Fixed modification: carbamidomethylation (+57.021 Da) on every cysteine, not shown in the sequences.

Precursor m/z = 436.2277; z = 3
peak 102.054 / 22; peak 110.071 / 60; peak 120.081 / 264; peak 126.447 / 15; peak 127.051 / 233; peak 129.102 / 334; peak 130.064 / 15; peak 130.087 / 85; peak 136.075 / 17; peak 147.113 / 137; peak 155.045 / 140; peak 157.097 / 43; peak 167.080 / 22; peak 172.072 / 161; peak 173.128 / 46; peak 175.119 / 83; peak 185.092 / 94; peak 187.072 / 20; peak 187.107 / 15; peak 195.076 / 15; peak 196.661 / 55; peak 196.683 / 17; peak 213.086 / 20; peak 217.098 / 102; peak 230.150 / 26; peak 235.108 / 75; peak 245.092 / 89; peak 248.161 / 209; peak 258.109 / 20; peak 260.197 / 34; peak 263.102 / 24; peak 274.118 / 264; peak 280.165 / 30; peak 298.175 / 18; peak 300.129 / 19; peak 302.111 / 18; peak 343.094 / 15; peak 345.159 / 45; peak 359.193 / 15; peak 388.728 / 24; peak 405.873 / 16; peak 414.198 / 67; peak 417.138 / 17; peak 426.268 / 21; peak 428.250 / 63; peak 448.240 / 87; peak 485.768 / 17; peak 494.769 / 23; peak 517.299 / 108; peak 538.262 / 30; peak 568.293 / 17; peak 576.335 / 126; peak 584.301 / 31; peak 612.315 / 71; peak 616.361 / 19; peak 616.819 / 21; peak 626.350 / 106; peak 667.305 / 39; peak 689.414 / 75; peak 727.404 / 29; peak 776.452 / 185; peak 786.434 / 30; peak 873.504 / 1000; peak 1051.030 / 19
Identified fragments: 147.113 y1 +K, 248.161 y2 +T, 448.240 y4 +AE, 576.335 y5 +K, 689.414 y6 +I, 776.452 y7 +S, 388.728 y7(2+), 873.504 y8 +P, 494.769 y9(2+) +D, 172.072 b2 +GN, 129.102 y1-H2O, 130.087 y1-NH3, 230.150 y2-H2O, 359.193 y3-H2O, 428.250 y8-H2O(2+), 485.768 y9-H2O(2+), 155.045 b2-NH3, 302.111 b3-NH3, 417.138 b4-NH3, 157.097 internal PS-CO, 167.080 internal PS-H2O, 185.092 internal PS, 213.086 internal DP, 235.108 internal FD-CO, 263.102 internal FD, 280.165 internal PSI-H2O, 298.175 internal PSI, 426.268 internal PSIK, 626.350 internal PSIKAE, 102.054 imm. E, 120.081 imm. F
Leading candidate: GNFDPSIKAETK (near certain)
Elemental formula: C57H91N15O20
Monoisotopic mass: 1305.6565 Da
Explained intensity: 67%
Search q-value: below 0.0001
Observed mass: 1305.661 Da

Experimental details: Origin (species): Sordaria macrospora. Sample details: strain: R19027 (wild type); genotype: wild type; genome: PRJNA391581; material: mycelium; time: 7 days; medium: BMM liquid medium; method: trypsin digestion, pH 8. The peptides come from proteins digested with trypsin.